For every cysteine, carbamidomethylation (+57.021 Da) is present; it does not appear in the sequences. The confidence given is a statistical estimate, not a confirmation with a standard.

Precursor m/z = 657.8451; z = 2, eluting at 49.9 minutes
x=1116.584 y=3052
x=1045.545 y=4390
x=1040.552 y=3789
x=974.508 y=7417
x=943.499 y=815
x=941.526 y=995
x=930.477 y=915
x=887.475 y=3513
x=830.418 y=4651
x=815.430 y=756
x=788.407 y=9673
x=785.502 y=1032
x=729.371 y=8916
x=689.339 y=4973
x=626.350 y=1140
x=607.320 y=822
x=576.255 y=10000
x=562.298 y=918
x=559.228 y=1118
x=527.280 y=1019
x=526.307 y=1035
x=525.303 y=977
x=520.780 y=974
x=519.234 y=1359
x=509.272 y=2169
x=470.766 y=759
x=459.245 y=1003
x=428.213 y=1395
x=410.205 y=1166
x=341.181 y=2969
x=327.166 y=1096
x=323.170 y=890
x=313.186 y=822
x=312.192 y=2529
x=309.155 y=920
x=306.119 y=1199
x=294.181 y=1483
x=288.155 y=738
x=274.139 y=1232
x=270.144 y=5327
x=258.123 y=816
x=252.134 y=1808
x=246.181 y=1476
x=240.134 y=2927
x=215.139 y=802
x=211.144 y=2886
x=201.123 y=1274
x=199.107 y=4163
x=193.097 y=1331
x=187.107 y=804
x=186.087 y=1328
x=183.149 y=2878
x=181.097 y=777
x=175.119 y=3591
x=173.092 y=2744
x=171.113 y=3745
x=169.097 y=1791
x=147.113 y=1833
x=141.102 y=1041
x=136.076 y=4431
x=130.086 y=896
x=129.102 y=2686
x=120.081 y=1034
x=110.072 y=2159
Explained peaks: 175.119 y1 +R | 576.255 y5 | 689.339 y6 +I | 788.407 y7 +V | 887.475 y8 +V | 974.508 y9 +S | 1045.545 y10 +A | 1116.584 y11 +A | 607.320 y12^2 +P | 199.107 b2 +TP | 270.144 b3 +A | 341.181 b4 +A | 428.213 b5 +S | 527.280 b6 +V | 626.350 b7 +V | 559.228 y5-NH3 | 181.097 b2-H2O | 252.134 b3-H2O | 323.170 b4-H2O | 410.205 b5-H2O | 509.272 b6-H2O | 171.113 a2 | 313.186 a4 | 141.102 int. PA-CO | 169.097 int. PA | 183.149 int. IP-CO | 187.107 int. SV | 211.144 int. IP | 240.134 int. PAA | 327.166 int. PAAS | 525.303 int. PAASVV
Candidates:
1. TPAASVVIPCSGR (prob. 0.99)
Elemental formula: C55H95N17O18S
Theoretical neutral mass: 1313.6762 Da
Matched intensity: 61%
Backbone bonds with an ion: 9 of 12
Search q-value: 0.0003
From protein: RNA helicase (A0A0F7STY9)
Taxon: Phaffia rhodozyma

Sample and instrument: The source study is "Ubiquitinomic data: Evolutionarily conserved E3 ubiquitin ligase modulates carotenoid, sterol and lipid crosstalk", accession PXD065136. Sample from Phaffia rhodozyma. Proteins were extracted from 12 h cultures in urea buffer, alkylated with iodoacetamide, digested with trypsin and desalted on C18. K-ε-GG peptides were enriched by antibody. Analysis used nanoLC C18 on a Q Exactive HF-X in positive mode, DDA top20 with HCD. Experimental condition: strain: CBS 6938; material: cells; time: 12 h culture; extract: K-ε-GG ubiquitin remnant peptide enrichment. Cleaved with trypsin. The instrument in this experiment was Q Exactive HF-X; ions were fragmented by HCD.